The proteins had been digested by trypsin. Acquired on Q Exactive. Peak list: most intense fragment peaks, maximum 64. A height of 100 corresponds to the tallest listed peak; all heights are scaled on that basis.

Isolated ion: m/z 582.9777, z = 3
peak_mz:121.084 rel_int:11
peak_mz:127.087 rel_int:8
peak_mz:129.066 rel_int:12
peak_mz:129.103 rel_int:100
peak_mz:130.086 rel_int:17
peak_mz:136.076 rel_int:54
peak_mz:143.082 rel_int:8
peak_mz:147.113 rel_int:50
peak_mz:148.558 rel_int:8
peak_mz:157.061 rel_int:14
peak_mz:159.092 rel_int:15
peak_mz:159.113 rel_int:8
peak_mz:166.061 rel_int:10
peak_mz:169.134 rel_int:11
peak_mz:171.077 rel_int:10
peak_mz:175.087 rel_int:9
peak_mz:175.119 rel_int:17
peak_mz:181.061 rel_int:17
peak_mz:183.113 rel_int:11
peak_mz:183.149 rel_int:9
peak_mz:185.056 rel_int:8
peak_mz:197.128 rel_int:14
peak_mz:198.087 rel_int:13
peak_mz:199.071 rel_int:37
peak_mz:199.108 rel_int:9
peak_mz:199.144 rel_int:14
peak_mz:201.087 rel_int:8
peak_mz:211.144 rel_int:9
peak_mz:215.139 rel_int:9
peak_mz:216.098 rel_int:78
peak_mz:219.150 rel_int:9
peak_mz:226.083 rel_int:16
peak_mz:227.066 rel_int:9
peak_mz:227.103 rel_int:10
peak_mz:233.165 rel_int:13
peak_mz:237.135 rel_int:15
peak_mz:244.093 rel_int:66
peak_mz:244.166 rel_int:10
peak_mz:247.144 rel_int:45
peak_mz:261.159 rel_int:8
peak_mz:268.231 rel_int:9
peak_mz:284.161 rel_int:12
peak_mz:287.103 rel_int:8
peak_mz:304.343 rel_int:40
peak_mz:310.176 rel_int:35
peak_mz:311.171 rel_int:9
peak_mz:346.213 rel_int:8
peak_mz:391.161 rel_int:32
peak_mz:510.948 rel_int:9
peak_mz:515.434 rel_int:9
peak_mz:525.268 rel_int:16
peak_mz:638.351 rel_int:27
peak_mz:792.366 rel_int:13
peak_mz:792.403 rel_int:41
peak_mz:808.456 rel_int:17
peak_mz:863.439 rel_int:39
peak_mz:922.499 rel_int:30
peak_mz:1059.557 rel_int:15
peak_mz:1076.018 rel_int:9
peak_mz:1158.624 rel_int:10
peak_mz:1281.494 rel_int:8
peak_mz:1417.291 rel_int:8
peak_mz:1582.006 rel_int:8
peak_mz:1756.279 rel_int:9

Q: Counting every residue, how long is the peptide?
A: It contains 15 residues.

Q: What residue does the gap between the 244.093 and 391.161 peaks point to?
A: A gap of 147.068 fits phenylalanine (F), residue mass 147.068.

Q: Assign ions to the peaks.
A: y1 = 147.113; y2 = 310.176; y4 = 525.268; y5 = 638.351; y7 = 808.456; y8 = 922.499; y9 = 1059.557; y10 = 1158.624; b2 = 244.093; b3 = 391.161; y1-H2O = 129.103; y1-NH3 = 130.086; b2-H2O = 226.083; b2-NH3 = 227.066; b14-NH3++ = 792.403; a2 = 216.098; int IT-H2O = 197.128; int VV = 199.144; int IT = 215.139; int FV-CO = 219.150; int VH = 237.135; int FV = 247.144; int FVV = 346.213; Imm-Y = 136.076

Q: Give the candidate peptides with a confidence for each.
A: NEFVVVHNGIITNYK [99%]

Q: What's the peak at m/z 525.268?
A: For m/z 525.268, the assignment is y4: the last 4 residues (TNYK), charge 1+.

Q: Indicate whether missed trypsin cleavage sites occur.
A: Count: 0.

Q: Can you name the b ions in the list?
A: b2 and b3.